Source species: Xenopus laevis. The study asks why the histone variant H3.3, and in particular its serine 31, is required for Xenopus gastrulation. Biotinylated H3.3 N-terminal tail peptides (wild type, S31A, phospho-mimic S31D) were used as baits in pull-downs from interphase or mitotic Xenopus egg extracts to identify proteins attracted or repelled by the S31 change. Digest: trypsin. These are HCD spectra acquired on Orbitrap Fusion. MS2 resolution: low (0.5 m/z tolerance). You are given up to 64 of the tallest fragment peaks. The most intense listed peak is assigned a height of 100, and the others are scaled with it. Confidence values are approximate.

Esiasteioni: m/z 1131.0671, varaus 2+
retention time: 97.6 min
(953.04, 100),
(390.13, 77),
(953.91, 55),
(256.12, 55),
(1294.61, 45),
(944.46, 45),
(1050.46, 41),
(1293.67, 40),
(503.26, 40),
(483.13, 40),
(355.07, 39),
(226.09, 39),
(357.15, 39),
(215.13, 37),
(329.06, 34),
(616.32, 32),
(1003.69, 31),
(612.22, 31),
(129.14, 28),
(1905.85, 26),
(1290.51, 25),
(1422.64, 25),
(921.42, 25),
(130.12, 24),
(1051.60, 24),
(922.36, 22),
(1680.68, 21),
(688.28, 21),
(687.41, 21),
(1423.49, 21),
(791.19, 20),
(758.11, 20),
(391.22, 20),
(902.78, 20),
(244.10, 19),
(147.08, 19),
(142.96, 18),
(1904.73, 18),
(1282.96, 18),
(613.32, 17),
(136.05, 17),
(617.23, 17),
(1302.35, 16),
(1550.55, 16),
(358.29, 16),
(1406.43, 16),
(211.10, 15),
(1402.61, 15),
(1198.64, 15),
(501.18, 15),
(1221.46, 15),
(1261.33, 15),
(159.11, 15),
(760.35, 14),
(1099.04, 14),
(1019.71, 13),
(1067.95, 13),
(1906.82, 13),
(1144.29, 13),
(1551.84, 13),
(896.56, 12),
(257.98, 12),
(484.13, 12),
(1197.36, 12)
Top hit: AALTPQEQEGWEYAALIGWK
Estimated confidence: firm, 99%
PTMs: none
Elemental formula: C105H153N25O31
Calculated mass: 2260.1164 Da
Explained intensity: 46%
Bonds covered: 12 of 19
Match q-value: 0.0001
Precursor neutral mass: 2260.120 Da
Order not fixed by the main ion series: P5-Q8, G10-W11, Y13-A14, G18-W19
Labelled peaks: 953.04: y16 2+, 390.13: y3, 256.12: b3, 1050.46: y9, 1293.67: y11, 503.26: y4, 357.15: b4, 616.32: y5, 1003.69: y17 2+, 129.14: y1-H2O, 1905.85: y16 13C, 1422.64: y12, 921.42: y8, 1051.60: y9 13C, 687.41: y6, 1423.49: y12 13C, 391.22: y3 13C, 147.08: y1, 142.96: b2, 1904.73: y16, 136.05: imm. Y, 617.23: y5 13C, 159.11: imm. W